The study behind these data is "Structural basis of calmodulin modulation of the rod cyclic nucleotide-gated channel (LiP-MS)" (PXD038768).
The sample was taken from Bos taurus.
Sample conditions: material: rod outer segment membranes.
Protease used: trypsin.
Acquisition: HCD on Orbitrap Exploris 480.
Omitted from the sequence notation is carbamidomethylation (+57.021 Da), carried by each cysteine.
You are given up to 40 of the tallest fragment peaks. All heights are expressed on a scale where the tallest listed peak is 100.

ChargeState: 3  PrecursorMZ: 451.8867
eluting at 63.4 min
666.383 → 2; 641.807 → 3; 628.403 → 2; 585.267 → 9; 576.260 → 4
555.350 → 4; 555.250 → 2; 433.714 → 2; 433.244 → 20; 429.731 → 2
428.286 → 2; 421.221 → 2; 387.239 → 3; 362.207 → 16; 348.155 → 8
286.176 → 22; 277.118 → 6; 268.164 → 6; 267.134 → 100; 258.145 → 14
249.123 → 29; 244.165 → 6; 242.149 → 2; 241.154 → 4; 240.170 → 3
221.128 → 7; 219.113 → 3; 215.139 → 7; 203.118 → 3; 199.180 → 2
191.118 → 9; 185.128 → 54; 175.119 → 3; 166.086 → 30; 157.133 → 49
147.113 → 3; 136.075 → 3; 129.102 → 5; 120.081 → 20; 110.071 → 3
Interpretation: unknown